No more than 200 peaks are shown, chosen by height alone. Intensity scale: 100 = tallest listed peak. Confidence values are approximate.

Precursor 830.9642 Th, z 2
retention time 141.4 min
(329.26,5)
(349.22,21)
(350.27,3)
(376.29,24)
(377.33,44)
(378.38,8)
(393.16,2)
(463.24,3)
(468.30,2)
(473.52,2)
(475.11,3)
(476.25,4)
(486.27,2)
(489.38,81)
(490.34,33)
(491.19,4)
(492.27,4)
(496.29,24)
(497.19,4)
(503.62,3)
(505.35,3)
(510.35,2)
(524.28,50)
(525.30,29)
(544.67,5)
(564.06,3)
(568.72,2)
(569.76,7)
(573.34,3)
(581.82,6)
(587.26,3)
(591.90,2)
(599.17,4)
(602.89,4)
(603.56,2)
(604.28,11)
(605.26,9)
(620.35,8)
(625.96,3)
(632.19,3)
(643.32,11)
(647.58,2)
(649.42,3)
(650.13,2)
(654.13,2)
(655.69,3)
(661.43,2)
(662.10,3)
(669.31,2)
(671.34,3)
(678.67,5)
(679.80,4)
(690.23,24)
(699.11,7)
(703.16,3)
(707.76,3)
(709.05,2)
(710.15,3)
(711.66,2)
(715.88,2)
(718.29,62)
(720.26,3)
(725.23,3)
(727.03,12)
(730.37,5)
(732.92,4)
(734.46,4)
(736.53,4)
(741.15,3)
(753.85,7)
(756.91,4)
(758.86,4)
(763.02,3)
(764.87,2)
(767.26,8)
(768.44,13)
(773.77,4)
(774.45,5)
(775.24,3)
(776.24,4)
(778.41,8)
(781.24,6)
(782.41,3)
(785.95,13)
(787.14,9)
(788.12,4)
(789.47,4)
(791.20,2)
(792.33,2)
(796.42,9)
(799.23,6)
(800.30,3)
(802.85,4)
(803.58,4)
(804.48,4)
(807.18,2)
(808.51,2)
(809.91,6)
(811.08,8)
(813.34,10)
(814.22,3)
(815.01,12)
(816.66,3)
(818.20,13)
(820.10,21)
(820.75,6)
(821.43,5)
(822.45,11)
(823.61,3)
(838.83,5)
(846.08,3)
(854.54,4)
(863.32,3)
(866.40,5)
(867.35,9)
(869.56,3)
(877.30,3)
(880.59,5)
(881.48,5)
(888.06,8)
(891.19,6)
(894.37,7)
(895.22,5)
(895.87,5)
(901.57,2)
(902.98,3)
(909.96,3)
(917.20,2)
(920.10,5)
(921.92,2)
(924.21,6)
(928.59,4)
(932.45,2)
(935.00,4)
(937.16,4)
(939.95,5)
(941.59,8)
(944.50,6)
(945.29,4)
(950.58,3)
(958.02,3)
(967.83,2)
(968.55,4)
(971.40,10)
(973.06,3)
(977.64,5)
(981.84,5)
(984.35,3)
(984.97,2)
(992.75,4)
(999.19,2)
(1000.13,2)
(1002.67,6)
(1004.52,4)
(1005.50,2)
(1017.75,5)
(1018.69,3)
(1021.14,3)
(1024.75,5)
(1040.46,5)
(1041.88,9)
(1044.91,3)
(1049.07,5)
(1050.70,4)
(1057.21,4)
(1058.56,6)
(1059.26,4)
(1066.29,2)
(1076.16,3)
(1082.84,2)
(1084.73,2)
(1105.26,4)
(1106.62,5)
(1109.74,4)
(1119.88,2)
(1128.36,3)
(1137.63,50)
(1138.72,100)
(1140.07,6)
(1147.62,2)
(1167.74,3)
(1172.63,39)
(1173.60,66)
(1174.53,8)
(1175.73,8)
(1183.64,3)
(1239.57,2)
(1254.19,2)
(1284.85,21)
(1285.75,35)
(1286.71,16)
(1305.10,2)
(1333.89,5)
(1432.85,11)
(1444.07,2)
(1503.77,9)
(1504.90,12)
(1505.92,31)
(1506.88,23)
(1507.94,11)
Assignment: [+229.1629]-FFPC[+57.0215]IYDLK[+229.1629]
Probability: 0.99
Theoretical neutral mass: 1659.9100 Da
Precursor error: +2.3 ppm
Cleavages seen: 6 of 8
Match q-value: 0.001
Order not fixed by the main ion series: P3-C4, I5-Y6
Explained peaks: [(489.38, "y2"), (1137.63, "y7"), (524.28, "b2"), (377.33, "b1"), (1172.63, "b7"), (1285.75, "b8"), (490.34, "y2 13C"), (376.29, "y1"), (496.29, "a2"), (1284.85, "y8"), (349.22, "a1"), (1286.71, "b8 13C"), (604.28, "y3"), (378.38, "b1 13C"), (880.59, "y5")]

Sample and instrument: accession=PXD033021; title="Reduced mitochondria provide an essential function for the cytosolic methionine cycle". Organism(s): Paratrimastix pyriformis. Conditions of this sample: material: cells; tmt channels: differential centrifugation subcellular fractions (LOPIT). Digested with trypsin. Spectra were acquired by CID fragmentation; the instrument was Orbitrap Fusion. Fragment masses are of low resolution, good to about 0.5 m/z.